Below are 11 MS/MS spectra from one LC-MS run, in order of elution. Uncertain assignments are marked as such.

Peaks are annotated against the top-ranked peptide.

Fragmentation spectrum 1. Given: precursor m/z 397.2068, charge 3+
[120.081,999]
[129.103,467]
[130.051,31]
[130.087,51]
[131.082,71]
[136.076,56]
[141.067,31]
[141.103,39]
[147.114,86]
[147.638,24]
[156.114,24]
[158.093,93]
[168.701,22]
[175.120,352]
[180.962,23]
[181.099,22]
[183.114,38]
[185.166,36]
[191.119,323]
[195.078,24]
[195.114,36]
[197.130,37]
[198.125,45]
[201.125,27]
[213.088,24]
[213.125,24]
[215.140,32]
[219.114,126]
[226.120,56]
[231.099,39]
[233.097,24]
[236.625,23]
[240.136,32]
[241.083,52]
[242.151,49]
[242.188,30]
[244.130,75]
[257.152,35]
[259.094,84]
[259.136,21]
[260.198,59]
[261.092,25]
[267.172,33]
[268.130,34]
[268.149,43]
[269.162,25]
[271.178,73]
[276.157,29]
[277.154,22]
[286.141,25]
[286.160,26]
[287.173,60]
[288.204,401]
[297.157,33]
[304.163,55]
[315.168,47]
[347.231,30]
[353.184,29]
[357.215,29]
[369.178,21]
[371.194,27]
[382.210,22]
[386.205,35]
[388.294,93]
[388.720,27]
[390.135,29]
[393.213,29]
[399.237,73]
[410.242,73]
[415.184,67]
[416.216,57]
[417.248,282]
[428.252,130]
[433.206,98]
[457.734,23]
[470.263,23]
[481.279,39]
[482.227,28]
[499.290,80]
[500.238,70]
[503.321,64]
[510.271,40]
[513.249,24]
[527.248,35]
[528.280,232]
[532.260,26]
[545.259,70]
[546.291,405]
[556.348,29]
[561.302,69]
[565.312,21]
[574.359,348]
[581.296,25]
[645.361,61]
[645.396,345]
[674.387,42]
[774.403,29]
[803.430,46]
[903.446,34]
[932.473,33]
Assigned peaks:
131.082: a_1
158.093: y_1-NH3
175.120: y_1
269.162: b_2-H2O
271.178: y_2-NH3
287.173: b_2
288.204: y_2
399.237: y_3-H2O
416.216: b_3
417.248: y_3
527.248: b_4-H2O
528.280: y_4-H2O
545.259: b_4
546.291: y_4
645.361: y_5
774.403: y_6
903.446: y_7
Candidates:
- (+57.02)-TKEEVEELR 70%
Measured neutral mass: 1188.599 Da

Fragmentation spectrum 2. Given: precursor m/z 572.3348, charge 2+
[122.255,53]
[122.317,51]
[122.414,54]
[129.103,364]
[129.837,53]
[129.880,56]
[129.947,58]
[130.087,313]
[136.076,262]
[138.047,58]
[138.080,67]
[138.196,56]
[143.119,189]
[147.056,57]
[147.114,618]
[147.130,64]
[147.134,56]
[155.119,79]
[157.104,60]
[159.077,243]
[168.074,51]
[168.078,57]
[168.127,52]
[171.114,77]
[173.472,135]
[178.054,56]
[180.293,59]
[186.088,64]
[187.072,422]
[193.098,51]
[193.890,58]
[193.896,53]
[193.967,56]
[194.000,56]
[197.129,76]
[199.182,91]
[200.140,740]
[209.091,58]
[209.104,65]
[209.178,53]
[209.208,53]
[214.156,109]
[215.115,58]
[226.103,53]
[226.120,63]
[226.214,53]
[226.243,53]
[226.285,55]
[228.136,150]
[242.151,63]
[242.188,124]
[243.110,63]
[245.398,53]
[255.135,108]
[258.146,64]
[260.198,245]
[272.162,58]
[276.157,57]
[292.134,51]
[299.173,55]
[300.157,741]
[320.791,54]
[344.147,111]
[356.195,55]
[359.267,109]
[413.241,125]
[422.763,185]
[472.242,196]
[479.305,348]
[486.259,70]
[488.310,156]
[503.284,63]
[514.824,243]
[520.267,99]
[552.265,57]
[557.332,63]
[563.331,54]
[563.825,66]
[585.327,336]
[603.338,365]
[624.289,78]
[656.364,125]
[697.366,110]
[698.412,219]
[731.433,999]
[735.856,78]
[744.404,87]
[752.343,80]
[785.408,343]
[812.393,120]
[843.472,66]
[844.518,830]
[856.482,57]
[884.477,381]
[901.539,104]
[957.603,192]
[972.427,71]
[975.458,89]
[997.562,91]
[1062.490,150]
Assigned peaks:
129.103: y_1-H2O
130.087: y_1-NH3
147.114: y_1
159.077: a_2
187.072: b_2
242.188: y_2-H2O
260.198: y_2
272.162: a_3
300.157: b_3
344.147: int DEV
359.267: y_3
413.241: b_4
422.763: y_7++
472.242: int KDEV
479.305: y_8++
486.259: int LKDE
488.310: y_4
514.824: y_9++
563.331: p-H2O++
563.825: p-NH3++
585.327: y_5-H2O
603.338: y_5
656.364: b_6
731.433: y_6
785.408: b_7
844.518: y_7
856.482: a_8
884.477: b_8
957.603: y_8
997.562: b_9
Candidates:
- DALLKDEVIK 99%
Formula: C51H90N12O17 | Protein match: Putative membrane protein (KsCSTR_19070, Q1Q2F9) | Measured neutral mass: 1142.655 Da | Termini: one end was not made by the enzyme | Residues the ladder does not order: none

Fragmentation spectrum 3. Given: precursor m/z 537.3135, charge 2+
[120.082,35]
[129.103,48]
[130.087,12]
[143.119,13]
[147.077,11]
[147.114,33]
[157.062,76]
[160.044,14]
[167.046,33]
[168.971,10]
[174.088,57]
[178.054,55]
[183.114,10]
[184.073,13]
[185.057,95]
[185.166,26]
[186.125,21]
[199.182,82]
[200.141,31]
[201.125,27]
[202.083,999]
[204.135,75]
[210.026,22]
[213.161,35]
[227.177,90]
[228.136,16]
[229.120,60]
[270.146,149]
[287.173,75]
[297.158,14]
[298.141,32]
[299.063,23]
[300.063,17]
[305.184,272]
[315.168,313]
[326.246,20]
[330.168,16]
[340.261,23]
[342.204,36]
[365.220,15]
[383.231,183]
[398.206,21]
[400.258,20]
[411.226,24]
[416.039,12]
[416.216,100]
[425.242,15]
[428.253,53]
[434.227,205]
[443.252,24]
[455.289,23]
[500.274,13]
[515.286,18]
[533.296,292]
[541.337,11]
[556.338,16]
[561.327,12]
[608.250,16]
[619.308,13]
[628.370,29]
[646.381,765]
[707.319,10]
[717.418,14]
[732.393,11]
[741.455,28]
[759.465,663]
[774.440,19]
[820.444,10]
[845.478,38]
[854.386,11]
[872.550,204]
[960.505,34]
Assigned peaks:
129.103: y_1-H2O
130.087: y_1-NH3
147.114: y_1
174.088: a_2
184.073: b_2-H2O
185.057: b_2-NH3
185.166: int LV-CO
186.125: y_2-H2O
199.182: int II-CO
200.141: int NI-CO
201.125: int VE-CO
202.083: b_2
204.135: y_2
213.161: int LV
227.177: int II
228.136: int NI
229.120: int VE
287.173: a_3
297.158: b_3-H2O
298.141: b_3-NH3
305.184: y_3
315.168: b_3
326.246: int ILV
330.168: int VET
340.261: int IIL
342.204: int LVE
400.258: a_4
411.226: b_4-NH3
416.216: y_4-H2O
428.253: b_4
434.227: y_4
443.252: int LVET
455.289: int ILVE
515.286: y_5-H2O
533.296: y_5
541.337: b_5
628.370: y_6-H2O
646.381: y_6
741.455: y_7-H2O
759.465: y_7
872.550: y_8
Candidates:
- SNIILVETGK 99%
Formula: C47H84N12O16 | Protein match: S-layer protein (KsCSTR_09970, A0A6G7GLF5) | Measured neutral mass: 1072.612 Da | Termini: one end was not made by the enzyme | Residues the ladder does not order: S1-N2

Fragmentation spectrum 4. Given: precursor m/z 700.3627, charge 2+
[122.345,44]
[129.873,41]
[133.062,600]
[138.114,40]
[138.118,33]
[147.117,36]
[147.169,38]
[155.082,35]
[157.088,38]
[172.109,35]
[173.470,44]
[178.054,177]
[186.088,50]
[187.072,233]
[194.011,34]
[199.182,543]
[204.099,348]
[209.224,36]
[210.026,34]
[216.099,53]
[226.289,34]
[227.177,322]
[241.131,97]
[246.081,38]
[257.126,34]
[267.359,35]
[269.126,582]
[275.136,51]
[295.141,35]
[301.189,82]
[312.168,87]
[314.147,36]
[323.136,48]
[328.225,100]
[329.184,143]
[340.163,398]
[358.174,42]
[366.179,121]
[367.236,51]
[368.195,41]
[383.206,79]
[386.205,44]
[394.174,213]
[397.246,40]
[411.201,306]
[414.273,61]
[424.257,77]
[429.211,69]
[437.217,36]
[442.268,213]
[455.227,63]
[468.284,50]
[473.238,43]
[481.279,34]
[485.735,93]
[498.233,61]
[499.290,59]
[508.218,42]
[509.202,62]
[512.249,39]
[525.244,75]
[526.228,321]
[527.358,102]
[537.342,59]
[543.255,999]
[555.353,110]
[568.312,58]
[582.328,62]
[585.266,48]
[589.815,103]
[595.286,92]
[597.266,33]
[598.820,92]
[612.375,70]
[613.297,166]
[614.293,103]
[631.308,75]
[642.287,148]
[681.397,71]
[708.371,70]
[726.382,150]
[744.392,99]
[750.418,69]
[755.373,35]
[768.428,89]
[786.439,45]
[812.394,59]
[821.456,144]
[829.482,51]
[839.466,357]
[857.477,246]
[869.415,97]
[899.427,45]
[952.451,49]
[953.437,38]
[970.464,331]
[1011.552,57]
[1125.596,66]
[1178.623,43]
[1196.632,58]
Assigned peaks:
133.062: y_1
155.082: int PG
186.088: y_2-H2O
187.072: y_2-NH3
199.182: a_2
204.099: y_2
216.099: int TGG
227.177: b_2
257.126: y_3-H2O
269.126: int PGN
275.136: y_3
314.147: int GNAA
328.225: b_3
329.184: int ITGG
340.163: int APGN
367.236: b_4-H2O
411.201: int PGNAA
414.273: a_5
424.257: b_5-H2O
442.268: b_5
526.228: y_6-NH3
527.358: a_6
537.342: b_6-H2O
543.255: y_6
555.353: b_6
597.266: y_7-NH3
612.375: b_7
614.293: y_7
681.397: b_8-H2O
768.428: b_9-H2O
786.439: b_9
829.482: a_10
839.466: b_10-H2O
857.477: b_10
1011.552: b_12
1125.596: b_13
1178.623: b_14-H2O
1196.632: b_14
Candidates:
- LITGGLGSSAPGNAAN 99%
Formula: C58H98N18O22 | Protein match: S-layer protein (KsCSTR_09970, A0A6G7GLF5) | Measured neutral mass: 1398.711 Da | Termini: one end was not made by the enzyme | Residues the ladder does not order: P11-G12

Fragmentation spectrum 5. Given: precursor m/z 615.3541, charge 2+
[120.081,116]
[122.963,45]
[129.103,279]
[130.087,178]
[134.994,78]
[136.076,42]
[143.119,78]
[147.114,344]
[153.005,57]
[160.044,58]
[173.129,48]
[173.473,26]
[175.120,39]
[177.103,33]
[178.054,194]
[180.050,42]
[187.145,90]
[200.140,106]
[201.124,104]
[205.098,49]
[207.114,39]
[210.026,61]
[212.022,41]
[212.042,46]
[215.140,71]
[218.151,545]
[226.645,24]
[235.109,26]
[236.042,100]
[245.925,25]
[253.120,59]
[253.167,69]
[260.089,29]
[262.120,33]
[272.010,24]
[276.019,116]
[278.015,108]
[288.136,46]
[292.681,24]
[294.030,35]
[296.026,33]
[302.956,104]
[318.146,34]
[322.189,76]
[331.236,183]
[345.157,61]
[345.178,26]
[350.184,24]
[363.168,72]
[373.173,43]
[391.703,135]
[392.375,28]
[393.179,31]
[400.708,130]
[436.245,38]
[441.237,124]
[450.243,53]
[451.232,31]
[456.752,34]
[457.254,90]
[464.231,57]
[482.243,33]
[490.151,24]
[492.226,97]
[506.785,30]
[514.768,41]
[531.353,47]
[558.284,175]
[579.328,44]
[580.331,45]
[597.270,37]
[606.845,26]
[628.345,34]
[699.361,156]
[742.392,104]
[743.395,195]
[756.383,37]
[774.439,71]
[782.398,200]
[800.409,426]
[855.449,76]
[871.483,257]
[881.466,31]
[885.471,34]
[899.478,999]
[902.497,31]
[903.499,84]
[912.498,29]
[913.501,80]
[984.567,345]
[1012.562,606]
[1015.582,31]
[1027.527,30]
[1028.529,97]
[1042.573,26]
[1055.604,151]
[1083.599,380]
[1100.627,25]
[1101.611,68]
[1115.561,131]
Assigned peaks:
129.103: y_1-H2O
130.087: y_1-NH3
143.119: a_1
147.114: y_1
200.140: y_2-H2O
201.124: y_2-NH3
218.151: y_2
322.189: y_6-NH3++
331.236: y_3
350.184: b_5++
391.703: b_6-H2O++
400.708: b_6++
441.237: b_7-H2O++
450.243: b_7++
506.785: b_8++
531.353: y_5
606.845: p-NH3++
699.361: b_5
782.398: b_6-H2O
800.409: b_6
871.483: a_7
881.466: b_7-H2O
899.478: b_7
903.499: y_8
984.567: a_8
1012.562: b_8
1042.573: y_9-NH3
1055.604: a_9
1083.599: b_9
Candidates:
- (+57.02)-IRGWETVIAK 60%
Measured neutral mass: 1228.694 Da

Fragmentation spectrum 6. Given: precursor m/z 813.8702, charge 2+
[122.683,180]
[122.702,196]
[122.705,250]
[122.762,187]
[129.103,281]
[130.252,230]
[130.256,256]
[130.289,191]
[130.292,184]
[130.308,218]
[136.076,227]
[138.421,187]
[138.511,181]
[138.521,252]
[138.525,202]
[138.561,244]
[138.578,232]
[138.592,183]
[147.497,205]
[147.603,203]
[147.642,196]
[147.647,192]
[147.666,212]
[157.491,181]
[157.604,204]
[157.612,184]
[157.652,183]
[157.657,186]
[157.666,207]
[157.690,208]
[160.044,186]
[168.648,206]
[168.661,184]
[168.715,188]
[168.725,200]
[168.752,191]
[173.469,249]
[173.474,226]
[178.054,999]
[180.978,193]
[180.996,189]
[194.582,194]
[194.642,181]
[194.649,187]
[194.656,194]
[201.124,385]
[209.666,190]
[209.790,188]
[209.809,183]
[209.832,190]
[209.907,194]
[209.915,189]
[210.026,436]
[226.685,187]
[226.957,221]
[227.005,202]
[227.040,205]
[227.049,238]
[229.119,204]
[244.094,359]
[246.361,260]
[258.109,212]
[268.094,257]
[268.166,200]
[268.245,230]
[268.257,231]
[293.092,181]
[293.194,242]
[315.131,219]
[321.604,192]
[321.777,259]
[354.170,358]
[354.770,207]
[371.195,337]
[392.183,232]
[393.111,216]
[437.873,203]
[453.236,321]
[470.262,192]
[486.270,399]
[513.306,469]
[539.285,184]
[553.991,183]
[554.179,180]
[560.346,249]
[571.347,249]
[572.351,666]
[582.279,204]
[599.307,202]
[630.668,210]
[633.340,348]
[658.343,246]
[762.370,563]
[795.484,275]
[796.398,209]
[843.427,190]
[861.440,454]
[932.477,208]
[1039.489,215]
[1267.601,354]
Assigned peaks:
136.076: immonium Y
258.109: b_2
354.170: b_3-NH3
371.195: b_3
453.236: b_4-NH3
470.262: b_4
582.279: b_5-NH3
599.307: b_5
762.370: b_6
843.427: b_7-H2O
861.440: b_7
932.477: b_8
Candidates:
- QELVEYVANEC(+57.02)SVS 70%
Measured neutral mass: 1625.726 Da

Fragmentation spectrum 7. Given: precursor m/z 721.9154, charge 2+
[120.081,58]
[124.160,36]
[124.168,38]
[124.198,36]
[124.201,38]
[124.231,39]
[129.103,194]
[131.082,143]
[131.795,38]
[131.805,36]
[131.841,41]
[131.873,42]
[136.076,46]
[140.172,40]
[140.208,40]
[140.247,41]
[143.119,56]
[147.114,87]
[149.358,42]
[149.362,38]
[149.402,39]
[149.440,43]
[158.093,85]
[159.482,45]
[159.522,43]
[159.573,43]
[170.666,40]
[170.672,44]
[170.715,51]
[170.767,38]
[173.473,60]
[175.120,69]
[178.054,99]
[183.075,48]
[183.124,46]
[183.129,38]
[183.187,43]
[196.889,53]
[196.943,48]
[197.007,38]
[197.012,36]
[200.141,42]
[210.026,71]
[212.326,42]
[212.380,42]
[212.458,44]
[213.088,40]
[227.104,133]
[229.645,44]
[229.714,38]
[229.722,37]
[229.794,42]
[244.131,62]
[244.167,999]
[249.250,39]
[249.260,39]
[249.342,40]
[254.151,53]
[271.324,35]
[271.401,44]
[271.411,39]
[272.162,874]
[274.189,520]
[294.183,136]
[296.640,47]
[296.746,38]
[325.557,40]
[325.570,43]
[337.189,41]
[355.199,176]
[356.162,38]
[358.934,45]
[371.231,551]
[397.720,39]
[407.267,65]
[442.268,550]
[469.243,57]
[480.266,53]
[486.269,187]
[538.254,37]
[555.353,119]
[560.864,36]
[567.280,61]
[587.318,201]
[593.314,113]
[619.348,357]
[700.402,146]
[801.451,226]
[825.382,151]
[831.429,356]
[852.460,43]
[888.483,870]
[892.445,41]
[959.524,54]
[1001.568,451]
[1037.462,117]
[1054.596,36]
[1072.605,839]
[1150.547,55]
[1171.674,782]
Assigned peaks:
131.082: a_1
158.093: y_1-NH3
175.120: y_1
213.088: int PD
244.167: a_2
254.151: b_2-H2O
272.162: b_2
274.189: y_2
371.231: b_3
442.268: b_4
469.243: y_4-NH3
486.269: y_4
555.353: b_5
587.318: y_5
700.402: y_6
801.451: y_7
888.483: y_8
1001.568: y_9
1054.596: y_10-H2O
1072.605: y_10
1171.674: y_11
Candidates:
- (+57.02)-TLVAISTLTPDVR 70%
Measured neutral mass: 1441.816 Da

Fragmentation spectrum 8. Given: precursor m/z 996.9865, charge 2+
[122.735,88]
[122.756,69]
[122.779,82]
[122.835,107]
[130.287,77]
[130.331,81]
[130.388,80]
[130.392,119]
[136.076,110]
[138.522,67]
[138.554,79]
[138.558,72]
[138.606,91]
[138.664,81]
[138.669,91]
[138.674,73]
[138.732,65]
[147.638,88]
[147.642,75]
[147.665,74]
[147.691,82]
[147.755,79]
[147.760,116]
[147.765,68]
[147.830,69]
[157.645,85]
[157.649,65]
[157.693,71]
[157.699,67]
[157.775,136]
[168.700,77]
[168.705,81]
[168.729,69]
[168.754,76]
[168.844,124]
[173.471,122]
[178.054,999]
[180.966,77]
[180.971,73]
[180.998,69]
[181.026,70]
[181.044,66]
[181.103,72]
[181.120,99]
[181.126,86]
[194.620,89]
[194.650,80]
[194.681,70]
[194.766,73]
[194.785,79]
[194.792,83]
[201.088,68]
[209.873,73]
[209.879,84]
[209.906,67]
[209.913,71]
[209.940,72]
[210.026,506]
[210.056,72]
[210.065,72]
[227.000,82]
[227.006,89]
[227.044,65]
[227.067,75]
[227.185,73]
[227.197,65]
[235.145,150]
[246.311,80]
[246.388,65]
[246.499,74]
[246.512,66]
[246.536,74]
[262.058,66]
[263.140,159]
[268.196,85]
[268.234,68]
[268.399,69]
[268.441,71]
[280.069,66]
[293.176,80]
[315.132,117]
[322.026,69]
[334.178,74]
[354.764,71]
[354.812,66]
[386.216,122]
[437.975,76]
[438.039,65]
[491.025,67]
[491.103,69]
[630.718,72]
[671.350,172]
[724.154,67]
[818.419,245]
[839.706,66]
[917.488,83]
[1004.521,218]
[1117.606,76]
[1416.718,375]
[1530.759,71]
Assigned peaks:
136.076: immonium Y
235.145: a_2
263.140: b_2
334.178: b_3
386.216: y_3
671.350: y_6
818.419: y_7
917.488: y_8
1004.521: y_9
1117.606: y_10
1416.718: y_13
1530.759: y_14
Candidates:
- YVAENPSDLSVFGLDNPR 99%
Formula: C88H133N23O30 | Measured neutral mass: 1991.958 Da | Termini: one end was not made by the enzyme | Residues the ladder does not order: Y1-V2, P6-D8, G13-D15, N16-R18

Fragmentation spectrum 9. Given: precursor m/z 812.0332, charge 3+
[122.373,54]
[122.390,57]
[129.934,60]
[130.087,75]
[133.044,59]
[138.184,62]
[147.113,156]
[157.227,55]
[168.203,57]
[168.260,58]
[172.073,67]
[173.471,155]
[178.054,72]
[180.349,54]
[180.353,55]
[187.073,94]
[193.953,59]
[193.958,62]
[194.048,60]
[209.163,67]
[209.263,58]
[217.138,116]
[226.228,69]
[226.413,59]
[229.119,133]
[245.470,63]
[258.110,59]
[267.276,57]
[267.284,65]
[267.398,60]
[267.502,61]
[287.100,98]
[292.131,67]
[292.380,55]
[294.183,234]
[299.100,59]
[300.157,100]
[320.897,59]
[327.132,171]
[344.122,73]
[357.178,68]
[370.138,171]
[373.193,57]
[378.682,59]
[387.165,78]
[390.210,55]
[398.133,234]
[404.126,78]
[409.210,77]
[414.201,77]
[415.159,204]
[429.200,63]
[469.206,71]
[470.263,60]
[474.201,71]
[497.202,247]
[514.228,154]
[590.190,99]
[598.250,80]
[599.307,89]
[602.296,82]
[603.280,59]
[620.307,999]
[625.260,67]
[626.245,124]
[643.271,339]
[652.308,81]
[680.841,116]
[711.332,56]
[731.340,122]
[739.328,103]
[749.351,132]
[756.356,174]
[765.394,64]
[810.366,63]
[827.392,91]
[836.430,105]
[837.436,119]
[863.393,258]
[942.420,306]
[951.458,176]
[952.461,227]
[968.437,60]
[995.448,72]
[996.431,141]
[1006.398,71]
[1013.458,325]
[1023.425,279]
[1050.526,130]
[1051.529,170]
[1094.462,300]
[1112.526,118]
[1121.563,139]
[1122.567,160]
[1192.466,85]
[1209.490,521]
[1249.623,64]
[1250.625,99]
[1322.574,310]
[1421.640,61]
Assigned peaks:
130.087: y_1-NH3
133.044: immonium C(cam)
147.113: y_1
172.073: b_2
187.073: int AD
229.119: int VE
258.110: int ADA
287.100: b_3
294.183: y_2
300.157: int AVE
327.132: int PND
344.122: b_4
357.178: int GAVE
387.165: a_5
404.126: int C(+57.02)NE
409.210: y_3
415.159: b_5
429.200: int ELAD
474.201: int PNDF
514.228: b_6
602.296: y_5-H2O
603.280: y_5-NH3
620.307: y_5
625.260: b_7-H2O
643.271: b_7
711.332: y_12++
731.340: y_6-H2O
749.351: y_6
756.356: b_8
827.392: b_9
863.393: y_7
942.420: b_10
995.448: b_11-H2O
1006.398: y_8-NH3
1013.458: b_11
1023.425: y_8
1094.462: y_9
1112.526: b_12
1192.466: y_10-NH3
1209.490: y_10
1322.574: y_11
1421.640: y_12
Candidates:
- (+57.02)-GGDGAVELADAVIDAC(+57.02)NEPNDFK 35%
- GGD(+57.02)GAVELADAVIDAC(+57.02)NEPNDFK 5%
These differ only in where the modification sits.
Measured neutral mass: 2433.078 Da

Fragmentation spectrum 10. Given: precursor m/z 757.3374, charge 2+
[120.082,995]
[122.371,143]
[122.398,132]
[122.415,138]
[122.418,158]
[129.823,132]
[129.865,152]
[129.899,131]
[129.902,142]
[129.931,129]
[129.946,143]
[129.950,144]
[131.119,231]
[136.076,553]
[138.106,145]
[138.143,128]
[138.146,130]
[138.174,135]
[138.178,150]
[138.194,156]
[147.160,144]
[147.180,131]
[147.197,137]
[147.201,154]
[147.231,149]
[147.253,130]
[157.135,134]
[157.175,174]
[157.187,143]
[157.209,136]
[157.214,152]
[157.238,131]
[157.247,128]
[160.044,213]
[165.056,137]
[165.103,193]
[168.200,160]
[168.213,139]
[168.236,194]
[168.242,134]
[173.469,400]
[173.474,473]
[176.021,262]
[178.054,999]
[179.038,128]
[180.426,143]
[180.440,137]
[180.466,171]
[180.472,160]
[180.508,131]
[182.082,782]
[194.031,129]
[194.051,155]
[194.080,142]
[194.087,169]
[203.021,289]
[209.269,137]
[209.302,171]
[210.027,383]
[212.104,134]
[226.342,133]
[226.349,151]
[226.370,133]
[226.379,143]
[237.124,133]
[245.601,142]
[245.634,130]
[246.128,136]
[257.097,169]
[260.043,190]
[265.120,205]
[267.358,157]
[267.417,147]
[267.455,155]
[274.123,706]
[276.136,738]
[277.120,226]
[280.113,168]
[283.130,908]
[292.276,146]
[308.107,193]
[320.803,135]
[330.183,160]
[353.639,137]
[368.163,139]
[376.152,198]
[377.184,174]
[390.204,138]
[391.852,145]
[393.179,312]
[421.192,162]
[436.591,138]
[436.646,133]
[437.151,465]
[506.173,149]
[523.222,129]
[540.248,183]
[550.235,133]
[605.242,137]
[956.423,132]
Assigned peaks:
120.082: immonium F
136.076: immonium Y
182.082: y_1
246.128: a_2
265.120: y_2-H2O
274.123: b_2
283.130: y_2
368.163: int GYF
377.184: int FQT
393.179: y_3-H2O
421.192: b_3
437.151: int C(+57.02)FE
540.248: y_4-H2O
550.235: b_4
956.423: b_8
Candidates:
- LC(+57.02)FESVGYFQTY 99%
Formula: C71H96N14O21S | Measured neutral mass: 1512.660 Da | Termini: one end was not made by the enzyme | Residues the ladder does not order: L1-C2, S5-Y8, F9-Q10

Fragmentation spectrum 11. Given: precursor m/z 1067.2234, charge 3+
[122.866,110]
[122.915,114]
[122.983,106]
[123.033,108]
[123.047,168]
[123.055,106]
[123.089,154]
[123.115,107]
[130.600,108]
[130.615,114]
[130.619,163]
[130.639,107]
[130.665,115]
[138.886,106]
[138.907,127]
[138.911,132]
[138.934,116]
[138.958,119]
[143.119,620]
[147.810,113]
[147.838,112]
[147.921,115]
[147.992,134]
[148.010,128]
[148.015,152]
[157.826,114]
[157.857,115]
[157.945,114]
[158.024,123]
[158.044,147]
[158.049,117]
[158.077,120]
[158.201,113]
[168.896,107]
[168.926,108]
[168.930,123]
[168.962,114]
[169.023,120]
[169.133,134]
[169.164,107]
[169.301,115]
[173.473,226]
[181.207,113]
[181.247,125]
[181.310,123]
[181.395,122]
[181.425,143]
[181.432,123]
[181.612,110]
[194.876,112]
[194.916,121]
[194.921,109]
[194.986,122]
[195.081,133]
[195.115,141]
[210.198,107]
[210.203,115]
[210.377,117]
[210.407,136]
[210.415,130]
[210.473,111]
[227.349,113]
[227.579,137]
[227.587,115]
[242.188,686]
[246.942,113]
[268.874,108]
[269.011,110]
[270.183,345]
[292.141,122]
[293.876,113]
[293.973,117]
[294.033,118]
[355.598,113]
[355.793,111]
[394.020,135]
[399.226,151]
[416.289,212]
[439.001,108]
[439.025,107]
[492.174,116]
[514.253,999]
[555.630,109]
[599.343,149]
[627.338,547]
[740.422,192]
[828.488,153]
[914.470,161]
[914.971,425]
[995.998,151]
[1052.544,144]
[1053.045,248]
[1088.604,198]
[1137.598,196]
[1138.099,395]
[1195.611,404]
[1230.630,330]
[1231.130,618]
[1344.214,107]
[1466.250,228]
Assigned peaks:
143.119: a_1
242.188: a_2
270.183: b_2
399.226: b_3
416.289: y_4
514.253: b_4
599.343: a_5
627.338: b_5
740.422: b_6
828.488: y_8
914.470: y_17++
995.998: y_18++
1052.544: y_19++
1053.045: y_19++ M+1
1088.604: y_10
1137.598: y_21++
1138.099: y_21++ M+1
1230.630: y_23++
1231.130: y_23++ M+1
Candidates:
- (+57.02)-IVEDLIADGLLYPDAANRDPYPLSDGIVK 40%
Measured neutral mass: 3198.648 Da

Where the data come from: The sample was taken from Candidatus Kuenenia stuttgartensis. The digesting enzyme was trypsin. The peptide ions were fragmented by HCD; the mass spectrometer was Orbitrap Fusion.